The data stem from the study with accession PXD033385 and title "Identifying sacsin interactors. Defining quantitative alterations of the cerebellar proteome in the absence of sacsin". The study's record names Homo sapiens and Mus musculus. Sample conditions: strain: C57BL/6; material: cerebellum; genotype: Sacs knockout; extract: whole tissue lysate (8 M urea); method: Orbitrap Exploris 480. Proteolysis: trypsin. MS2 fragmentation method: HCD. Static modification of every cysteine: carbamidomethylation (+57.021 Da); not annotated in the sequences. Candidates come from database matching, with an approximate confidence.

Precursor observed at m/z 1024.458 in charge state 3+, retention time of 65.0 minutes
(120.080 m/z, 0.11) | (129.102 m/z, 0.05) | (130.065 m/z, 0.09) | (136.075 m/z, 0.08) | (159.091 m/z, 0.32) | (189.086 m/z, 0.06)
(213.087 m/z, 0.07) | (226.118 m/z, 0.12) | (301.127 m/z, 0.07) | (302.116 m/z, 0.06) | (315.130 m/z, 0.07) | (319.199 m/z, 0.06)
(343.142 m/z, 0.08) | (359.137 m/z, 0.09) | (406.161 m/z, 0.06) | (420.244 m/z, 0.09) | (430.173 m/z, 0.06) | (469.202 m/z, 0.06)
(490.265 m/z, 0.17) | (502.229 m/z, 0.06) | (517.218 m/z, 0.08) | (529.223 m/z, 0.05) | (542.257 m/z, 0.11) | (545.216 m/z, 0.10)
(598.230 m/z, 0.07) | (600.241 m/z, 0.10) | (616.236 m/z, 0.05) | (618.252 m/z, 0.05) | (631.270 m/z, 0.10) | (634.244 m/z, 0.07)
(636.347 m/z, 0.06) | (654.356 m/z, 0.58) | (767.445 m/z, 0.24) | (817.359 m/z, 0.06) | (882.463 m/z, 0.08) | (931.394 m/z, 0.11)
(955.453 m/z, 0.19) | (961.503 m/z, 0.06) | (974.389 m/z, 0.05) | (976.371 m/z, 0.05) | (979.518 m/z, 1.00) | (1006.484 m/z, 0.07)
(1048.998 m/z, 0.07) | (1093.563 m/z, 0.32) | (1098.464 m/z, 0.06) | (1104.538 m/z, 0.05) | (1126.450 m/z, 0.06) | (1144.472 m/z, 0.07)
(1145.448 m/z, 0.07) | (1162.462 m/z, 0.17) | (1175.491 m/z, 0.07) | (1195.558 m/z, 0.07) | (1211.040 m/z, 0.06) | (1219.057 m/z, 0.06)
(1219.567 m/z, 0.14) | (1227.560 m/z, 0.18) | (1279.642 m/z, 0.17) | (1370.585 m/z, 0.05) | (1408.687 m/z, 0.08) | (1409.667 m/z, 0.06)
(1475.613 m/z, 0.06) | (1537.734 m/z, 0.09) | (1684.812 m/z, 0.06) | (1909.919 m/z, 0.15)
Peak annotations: 319.20 y3, 420.24 y4, 654.36 y6, 767.45 y7, 882.46 y8, 979.52 y9, 490.27 y9(2+), 1093.56 y10, 1279.64 y11, 1408.69 y12, 1537.73 y13, 1684.81 y14, 1909.92 y16, 955.45 y16(2+), 1227.56 y20(2+), 189.09 b2, 618.25 b7, 976.37 b10, 1162.46 b11, 129.10 y1-H2O, 636.35 y6-H2O, 961.50 y9-H2O, 1195.56 y20-CH4SO(2+), 1219.06 y20-NH3(2+), 315.13 b4-H2O, 469.20 b6-H2O, 600.24 b7-H2O, 1098.46 b11-CH4SO, 1144.47 b11-H2O, 1145.45 b11-NH3, 213.09 internal PD, 226.12 internal PQ, 301.13 internal NW, 343.14 internal GPGM, 359.14 internal PM[+15.9949]N, 406.16 internal FEE, 430.17 internal EWN, 502.23 internal PQFE, 545.22 internal PM[+15.9949]NW, 631.27 internal PQFEE, 120.08 immonium F, 159.09 immonium W, 1219.57 y20-NH3(2+) isotope
Ranked matches: {"STSGPGMPM[+15.9949]NWPQFEEWNPDLPHTTAK": "more likely than not, 70%", "STSGPGM[+15.9949]PMNWPQFEEWNPDLPHTTAK": "less likely, 30%"}
From protein: Protein kinase C and casein kinase substrate in neurons protein 1 (Pacsin1, Q61644); Species: Mus musculus; Precursor neutral mass: 3070.352 Da